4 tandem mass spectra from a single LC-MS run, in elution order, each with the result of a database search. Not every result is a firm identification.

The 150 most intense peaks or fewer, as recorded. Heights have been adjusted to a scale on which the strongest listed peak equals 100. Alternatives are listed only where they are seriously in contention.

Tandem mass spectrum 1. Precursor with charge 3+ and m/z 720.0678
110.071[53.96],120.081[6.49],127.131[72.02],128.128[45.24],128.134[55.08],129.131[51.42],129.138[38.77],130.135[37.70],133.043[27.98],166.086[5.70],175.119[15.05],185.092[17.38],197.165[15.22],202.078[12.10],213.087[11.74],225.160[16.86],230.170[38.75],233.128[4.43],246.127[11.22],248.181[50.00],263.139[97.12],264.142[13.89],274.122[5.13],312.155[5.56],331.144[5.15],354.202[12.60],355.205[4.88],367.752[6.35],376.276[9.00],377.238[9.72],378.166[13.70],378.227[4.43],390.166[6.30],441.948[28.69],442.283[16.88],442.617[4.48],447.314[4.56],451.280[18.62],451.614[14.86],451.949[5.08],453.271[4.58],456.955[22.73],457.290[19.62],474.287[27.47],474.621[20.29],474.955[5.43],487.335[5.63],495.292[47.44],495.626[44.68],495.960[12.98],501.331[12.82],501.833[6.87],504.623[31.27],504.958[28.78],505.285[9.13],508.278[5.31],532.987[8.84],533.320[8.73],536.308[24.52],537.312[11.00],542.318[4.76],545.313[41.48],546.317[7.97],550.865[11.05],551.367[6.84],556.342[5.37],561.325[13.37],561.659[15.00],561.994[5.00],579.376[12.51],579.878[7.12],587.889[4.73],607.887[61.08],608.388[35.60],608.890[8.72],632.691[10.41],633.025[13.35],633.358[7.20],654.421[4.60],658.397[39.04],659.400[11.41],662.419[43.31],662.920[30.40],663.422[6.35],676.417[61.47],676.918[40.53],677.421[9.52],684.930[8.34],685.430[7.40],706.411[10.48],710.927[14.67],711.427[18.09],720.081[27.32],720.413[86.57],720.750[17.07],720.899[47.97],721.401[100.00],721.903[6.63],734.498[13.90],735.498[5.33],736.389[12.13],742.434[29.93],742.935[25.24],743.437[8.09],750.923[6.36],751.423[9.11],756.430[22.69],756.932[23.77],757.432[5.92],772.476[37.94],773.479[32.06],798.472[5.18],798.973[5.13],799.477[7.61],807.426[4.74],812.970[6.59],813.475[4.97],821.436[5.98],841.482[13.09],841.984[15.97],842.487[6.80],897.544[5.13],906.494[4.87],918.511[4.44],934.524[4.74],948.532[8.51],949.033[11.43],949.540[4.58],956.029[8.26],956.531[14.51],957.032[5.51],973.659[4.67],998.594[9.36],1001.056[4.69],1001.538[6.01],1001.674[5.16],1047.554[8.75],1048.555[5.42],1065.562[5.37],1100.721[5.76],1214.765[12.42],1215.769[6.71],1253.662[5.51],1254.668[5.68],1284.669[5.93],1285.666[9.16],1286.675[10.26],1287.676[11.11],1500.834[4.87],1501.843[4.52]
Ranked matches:
* (tmt)-FK(tmt)PGLVGGHC(cam)IGVDPF (prob. 0.99)
Modifications: a TMT 6/10/11-plex tag on the N-terminus, a TMT 6/10/11-plex tag on K2 and carbamidomethylation on C10
Precursor error: +0.2 ppm
Bonds covered: 13 of 15
Observed mass: 2157.182 Da
Cleavage: one end was not made by the enzyme
Peaks accounted for:
110.071	H immonium
120.081	F immonium
127.131	tag reporter
128.128	tag reporter
128.134	tag reporter
129.131	tag reporter
129.138	tag reporter
130.135	tag reporter
133.043	C(cam) immonium
166.086	y1
230.170	intact tag
263.139	y2
264.142	y2 isotope
312.155	int. VDP
331.144	int. C(cam)IG
367.752	b2²⁺
377.238	b1
378.166	y3
501.331	b5²⁺
501.833	b5²⁺ isotope
550.865	b6²⁺
551.367	b6²⁺ isotope
579.376	b7²⁺
579.878	b7²⁺ isotope
607.887	b8²⁺
608.388	b8²⁺ isotope
608.890	b8²⁺ 2nd isotope
676.417	b9²⁺
676.918	b9²⁺ isotope
677.421	b9²⁺ 2nd isotope
734.498	b2
735.498	b2 isotope
756.430	b10²⁺
756.932	b10²⁺ isotope
757.432	b10²⁺ 2nd isotope
812.970	b11²⁺
813.475	b11²⁺ isotope
841.482	b12²⁺
841.984	b12²⁺ isotope
842.487	b12²⁺ 2nd isotope
948.532	b14²⁺
949.033	b14²⁺ isotope
949.540	b14²⁺ 2nd isotope
1100.721	b6
1214.765	b8
1215.769	b8 isotope

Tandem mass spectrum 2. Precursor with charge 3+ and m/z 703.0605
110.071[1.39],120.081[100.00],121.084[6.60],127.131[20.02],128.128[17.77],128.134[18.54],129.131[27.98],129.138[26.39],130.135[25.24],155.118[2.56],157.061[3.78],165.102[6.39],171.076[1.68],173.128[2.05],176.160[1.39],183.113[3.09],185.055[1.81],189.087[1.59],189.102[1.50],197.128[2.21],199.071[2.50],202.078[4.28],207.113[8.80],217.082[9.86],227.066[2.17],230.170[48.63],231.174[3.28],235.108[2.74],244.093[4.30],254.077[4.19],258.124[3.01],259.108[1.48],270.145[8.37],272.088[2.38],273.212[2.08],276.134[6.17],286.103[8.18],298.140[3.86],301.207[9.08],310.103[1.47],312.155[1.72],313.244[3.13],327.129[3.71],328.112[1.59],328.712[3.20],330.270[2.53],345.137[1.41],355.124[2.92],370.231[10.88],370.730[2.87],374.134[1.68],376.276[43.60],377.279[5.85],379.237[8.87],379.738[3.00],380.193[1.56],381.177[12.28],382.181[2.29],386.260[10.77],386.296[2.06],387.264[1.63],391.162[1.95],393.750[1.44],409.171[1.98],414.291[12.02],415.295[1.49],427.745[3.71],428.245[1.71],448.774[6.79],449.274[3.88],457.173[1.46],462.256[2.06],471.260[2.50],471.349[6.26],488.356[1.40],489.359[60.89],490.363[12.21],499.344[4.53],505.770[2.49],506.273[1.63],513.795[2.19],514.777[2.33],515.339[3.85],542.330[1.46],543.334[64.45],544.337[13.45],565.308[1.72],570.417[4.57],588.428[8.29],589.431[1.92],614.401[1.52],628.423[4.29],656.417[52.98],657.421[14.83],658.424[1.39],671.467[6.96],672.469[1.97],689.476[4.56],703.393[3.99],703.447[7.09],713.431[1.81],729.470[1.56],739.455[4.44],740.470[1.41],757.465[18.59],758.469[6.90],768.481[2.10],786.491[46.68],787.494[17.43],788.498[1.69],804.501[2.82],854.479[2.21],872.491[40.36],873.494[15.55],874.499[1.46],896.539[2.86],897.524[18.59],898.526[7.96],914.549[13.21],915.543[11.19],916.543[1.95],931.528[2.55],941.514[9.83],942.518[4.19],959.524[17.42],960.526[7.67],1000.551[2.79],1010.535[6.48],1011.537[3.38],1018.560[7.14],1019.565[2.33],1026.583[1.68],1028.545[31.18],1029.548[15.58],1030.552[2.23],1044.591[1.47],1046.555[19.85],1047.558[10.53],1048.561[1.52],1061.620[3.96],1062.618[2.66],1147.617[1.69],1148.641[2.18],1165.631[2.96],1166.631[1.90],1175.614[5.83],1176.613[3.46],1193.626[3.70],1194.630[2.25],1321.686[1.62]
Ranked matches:
* (tmt)-ALEITDSSFQD(-h2o)TVLK(tmt) (prob. 0.65)
* (tmt)-ALEITDSSFQDT(-h2o)VLK(tmt) (prob. 0.25)
Observed mass: 2106.160 Da
Peaks accounted for, assuming the first:
120.081	F immonium
121.084	F immonium isotope
127.131	tag reporter
128.128	tag reporter
128.134	tag reporter
129.131	tag reporter
129.138	tag reporter
130.135	tag reporter
171.076	int. D(-h2o)T-CO
189.087	int. TD-CO
199.071	int. D(-h2o)T
207.113	int. SF-CO
217.082	int. TD
230.170	intact tag
231.174	intact tag isotope
235.108	int. SF
273.212	a1
276.134	int. FQ
298.140	int. D(-h2o)TV
301.207	b1
327.129	int. QD(-h2o)T
376.276	y1
377.279	y1 isotope
386.296	a2
393.750	y5²⁺
414.291	b2
415.295	b2 isotope
448.774	y6-H2O²⁺
449.274	y6-H2O²⁺ isotope
471.349	y2-H2O
489.359	y2
490.363	y2 isotope
515.339	a3
543.334	b3
544.337	b3 isotope
570.417	y3-H2O
588.428	y3
589.431	y3 isotope
628.423	a4
656.417	b4
657.421	b4 isotope
658.424	b4 2nd isotope
671.467	y4-H2O
672.469	y4-H2O isotope
689.476	y4
729.470	a5
739.455	b5-H2O
757.465	b5
758.469	b5 isotope
768.481	y5-H2O
786.491	y5
787.494	y5 isotope
788.498	y5 2nd isotope
854.479	b6-H2O
872.491	b6
873.494	b6 isotope
874.499	b6 2nd isotope
896.539	y6-H2O
897.524	y6-NH3
898.526	y6-NH3 isotope
914.549	y6
931.528	a7
941.514	b7-H2O
942.518	b7-H2O isotope
959.524	b7
960.526	b7 isotope
1018.560	a8
1019.565	a8 isotope
1028.545	b8-H2O
1029.548	b8-H2O isotope
1030.552	b8-H2O 2nd isotope
1044.591	y7-NH3
1046.555	b8
1047.558	b8 isotope
1048.561	b8 2nd isotope
1061.620	y7
1062.618	y7 isotope
1148.641	y8
1165.631	a9
1166.631	a9 isotope
1175.614	b9-H2O
1176.613	b9-H2O isotope
1193.626	b9
1194.630	b9 isotope
1321.686	b10

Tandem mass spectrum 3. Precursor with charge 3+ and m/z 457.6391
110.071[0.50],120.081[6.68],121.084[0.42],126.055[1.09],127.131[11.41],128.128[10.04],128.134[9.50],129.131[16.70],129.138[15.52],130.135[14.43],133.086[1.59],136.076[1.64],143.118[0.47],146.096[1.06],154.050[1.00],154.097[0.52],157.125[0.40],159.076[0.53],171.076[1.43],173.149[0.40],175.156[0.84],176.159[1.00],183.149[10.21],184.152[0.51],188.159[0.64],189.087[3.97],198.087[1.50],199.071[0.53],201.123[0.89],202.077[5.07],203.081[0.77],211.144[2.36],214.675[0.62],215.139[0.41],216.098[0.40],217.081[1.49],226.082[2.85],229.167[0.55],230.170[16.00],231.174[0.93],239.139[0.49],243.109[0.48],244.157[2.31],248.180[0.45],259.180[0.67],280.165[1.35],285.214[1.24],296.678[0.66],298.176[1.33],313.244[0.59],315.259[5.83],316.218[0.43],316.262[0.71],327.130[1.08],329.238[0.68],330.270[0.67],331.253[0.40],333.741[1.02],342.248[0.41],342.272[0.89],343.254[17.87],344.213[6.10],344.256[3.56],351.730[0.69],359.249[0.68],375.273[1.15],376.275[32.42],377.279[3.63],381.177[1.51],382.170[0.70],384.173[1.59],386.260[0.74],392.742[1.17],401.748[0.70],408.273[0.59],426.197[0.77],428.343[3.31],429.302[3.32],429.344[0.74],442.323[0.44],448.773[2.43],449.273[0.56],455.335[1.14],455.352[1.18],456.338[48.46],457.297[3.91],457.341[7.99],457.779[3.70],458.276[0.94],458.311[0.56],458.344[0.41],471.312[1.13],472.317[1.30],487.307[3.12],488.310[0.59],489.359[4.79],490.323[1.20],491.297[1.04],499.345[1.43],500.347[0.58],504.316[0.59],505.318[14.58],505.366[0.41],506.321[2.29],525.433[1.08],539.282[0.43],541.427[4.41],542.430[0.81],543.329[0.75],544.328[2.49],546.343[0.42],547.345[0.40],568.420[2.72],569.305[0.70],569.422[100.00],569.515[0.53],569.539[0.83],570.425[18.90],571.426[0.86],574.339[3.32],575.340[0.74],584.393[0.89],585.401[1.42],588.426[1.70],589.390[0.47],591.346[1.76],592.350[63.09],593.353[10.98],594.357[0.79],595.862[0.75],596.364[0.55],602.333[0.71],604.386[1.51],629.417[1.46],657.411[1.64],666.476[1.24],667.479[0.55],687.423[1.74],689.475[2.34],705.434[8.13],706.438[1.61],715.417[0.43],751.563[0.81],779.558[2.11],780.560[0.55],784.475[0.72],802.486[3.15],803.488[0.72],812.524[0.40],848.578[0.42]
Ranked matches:
* (tmt)-IILPISEK(tmt) (prob. 0.98)
Modifications: a TMT 6/10/11-plex tag on the N-terminus and a TMT 6/10/11-plex tag on K8
Precursor error: +0.3 ppm
Bonds covered: 6 of 7
Observed mass: 1369.895 Da
Cleavage: one end was not made by the enzyme
Peaks accounted for:
127.131	tag reporter
128.128	tag reporter
128.134	tag reporter
129.131	tag reporter
129.138	tag reporter
130.135	tag reporter
183.149	int. LP-CO
184.152	int. LP-CO isotope
189.087	int. SE-CO
199.071	int. SE-H2O
201.123	int. IS
211.144	int. LP
217.081	int. SE
230.170	intact tag
231.174	intact tag isotope
244.157	y2-H2O²⁺
280.165	int. PIS-H2O
296.678	y3²⁺
298.176	int. PIS
315.259	a1
316.262	a1 isotope
343.254	b1
344.213	y4-H2O²⁺
344.256	b1 isotope
359.249	y1-NH3
376.275	y1
377.279	y1 isotope
392.742	y5-H2O²⁺
401.748	y5²⁺
428.343	a2
429.344	a2 isotope
487.307	y2-H2O
488.310	y2-H2O isotope
505.318	y2
506.321	y2 isotope
541.427	a3
542.430	a3 isotope
569.422	b3
570.425	b3 isotope
571.426	b3 2nd isotope
574.339	y3-H2O
575.340	y3-H2O isotope
592.350	y3
593.353	y3 isotope
594.357	y3 2nd isotope
666.476	b4
667.479	b4 isotope
687.423	y4-H2O
705.434	y4
706.438	y4 isotope
751.563	a5
779.558	b5
780.560	b5 isotope
784.475	y5-H2O
802.486	y5
803.488	y5 isotope
848.578	b6-H2O

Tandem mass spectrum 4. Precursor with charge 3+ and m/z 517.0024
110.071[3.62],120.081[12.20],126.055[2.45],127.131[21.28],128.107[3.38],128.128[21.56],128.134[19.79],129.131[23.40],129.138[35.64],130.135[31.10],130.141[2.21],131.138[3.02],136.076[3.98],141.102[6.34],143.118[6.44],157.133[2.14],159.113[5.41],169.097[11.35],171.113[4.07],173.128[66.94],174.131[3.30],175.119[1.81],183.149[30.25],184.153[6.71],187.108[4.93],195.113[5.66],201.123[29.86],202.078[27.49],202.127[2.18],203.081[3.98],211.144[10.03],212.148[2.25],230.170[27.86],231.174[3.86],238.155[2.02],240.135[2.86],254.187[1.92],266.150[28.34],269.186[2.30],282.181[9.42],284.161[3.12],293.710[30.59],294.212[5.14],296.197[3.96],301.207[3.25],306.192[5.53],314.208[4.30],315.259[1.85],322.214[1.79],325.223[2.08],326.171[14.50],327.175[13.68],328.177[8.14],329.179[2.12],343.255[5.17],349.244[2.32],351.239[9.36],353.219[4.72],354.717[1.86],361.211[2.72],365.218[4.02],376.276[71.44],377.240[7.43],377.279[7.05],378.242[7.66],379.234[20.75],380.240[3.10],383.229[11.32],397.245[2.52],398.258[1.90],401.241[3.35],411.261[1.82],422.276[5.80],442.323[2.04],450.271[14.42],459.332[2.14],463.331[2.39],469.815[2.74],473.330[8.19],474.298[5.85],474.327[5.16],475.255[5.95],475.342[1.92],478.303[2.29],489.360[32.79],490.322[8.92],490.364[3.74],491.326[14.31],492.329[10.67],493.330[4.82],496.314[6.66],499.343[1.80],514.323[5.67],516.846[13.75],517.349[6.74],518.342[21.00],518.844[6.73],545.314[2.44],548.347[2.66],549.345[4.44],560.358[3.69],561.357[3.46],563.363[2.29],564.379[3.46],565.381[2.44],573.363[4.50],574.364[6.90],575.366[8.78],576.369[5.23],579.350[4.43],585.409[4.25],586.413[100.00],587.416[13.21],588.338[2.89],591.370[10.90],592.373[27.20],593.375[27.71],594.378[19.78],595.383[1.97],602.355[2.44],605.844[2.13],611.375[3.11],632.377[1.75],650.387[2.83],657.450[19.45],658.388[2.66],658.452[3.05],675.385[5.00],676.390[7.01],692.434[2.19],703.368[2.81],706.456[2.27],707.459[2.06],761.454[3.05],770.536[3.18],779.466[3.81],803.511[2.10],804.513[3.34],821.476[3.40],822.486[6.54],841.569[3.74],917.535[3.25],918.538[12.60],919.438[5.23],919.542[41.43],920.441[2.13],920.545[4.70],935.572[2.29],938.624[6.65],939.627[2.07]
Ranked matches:
* TVLSLPPALAPIK(tmt) (prob. 0.99)
Modifications: a TMT 6/10/11-plex tag on K13
Precursor error: +0.0 ppm
Bonds covered: 11 of 12
Observed mass: 1547.985 Da
Peaks accounted for:
127.131	tag reporter
128.128	tag reporter
128.134	tag reporter
129.131	tag reporter
129.138	tag reporter
130.135	tag reporter
130.141	tag reporter
131.138	tag reporter
141.102	int. PA-CO
169.097	int. PA
173.128	a2
174.131	a2 isotope
183.149	int. LP-CO
184.153	int. LP-CO isotope
195.113	int. PP
201.123	b2
202.127	b2 isotope
211.144	int. LP
212.148	int. LP isotope
230.170	intact tag
231.174	intact tag isotope
266.150	int. PPA
282.181	int. PAL
293.710	y3²⁺
294.212	y3²⁺ isotope
296.197	b3-H2O
314.208	b3
353.219	int. PALA
376.276	y1
377.279	y1 isotope
379.234	int. LPPA
380.240	int. LPPA isotope
383.229	b4-H2O
401.241	b4
411.261	int. LSLP
450.271	int. PPALA
469.815	y7²⁺
489.360	y2
490.364	y2 isotope
496.314	b5-H2O
514.323	b5
586.413	y3
587.416	y3 isotope
611.375	b6
657.450	y4
658.452	y4 isotope
761.454	b8-H2O
770.536	y5
779.466	b8
841.569	y6
938.624	y7
939.627	y7 isotope

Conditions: The sample derives from Chryseobacterium sp. P567. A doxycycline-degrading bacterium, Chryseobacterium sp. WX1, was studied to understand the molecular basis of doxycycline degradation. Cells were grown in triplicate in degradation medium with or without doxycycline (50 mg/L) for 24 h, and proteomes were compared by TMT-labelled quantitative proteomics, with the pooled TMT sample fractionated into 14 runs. The sample: strain: WX1; material: cells; time: 24 h; medium: doxycycline degradation medium. For digestion, trypsin was used. Precursors were fragmented using HCD; instrument: Orbitrap Exploris 480.